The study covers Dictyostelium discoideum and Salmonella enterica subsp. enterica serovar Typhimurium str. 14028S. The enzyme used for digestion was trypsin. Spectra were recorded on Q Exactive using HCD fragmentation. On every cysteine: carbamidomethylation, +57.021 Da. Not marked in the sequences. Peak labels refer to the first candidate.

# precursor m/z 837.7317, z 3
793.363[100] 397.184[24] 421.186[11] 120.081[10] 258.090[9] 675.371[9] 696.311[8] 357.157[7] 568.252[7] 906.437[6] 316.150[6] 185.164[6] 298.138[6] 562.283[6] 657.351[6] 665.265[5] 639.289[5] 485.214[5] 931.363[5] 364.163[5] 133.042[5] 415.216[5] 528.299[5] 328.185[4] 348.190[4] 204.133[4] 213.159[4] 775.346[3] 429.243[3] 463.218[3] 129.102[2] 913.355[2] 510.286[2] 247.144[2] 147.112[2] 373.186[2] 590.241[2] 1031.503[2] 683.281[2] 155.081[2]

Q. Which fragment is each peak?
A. [(147.112, "y1 +K"), (204.133, "y2 +G"), (364.163, "y3 +C"), (421.186, "y4 +G"), (568.252, "y5 +F"), (639.289, "y6 +A"), (696.311, "y7 +G"), (793.363, "y8 +P"), (397.184, "y8^2+"), (906.437, "y9 +I"), (213.159, "b2 +VL"), (328.185, "b3 +D"), (415.216, "b4 +S"), (528.299, "b5 +L"), (675.371, "b6 +F"), (129.102, "y1-H2O"), (510.286, "b5-H2O"), (657.351, "b6-H2O"), (185.164, "a2"), (155.081, "internal PG"), (258.090, "internal PC"), (298.138, "internal LDS-H2O"), (316.150, "internal LDS"), (348.190, "internal SLF"), (357.157, "internal PCV"), (373.186, "internal PGAF"), (463.218, "internal DSLF"), (485.214, "internal PCVQ"), (120.081, "Imm-F"), (133.042, "Imm-C(cam)")]

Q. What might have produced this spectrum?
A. VLDSLFPCVQGGTCAIPGAFGCGK
Est. probability: 0.99
Lower-ranked matches: none close

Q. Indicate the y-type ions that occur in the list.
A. y1, y2, y3, y4, y5, y6, y7, y8 and y9.

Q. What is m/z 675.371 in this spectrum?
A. m/z 675.371 corresponds to b6, i.e. the first 6 residues (VLDSLF), charge 1+.

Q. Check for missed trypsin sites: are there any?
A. No, none.

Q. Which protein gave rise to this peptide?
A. V-type proton ATPase catalytic subunit A (vatA, P54647, Dictyostelium discoideum), residues 234 to 257.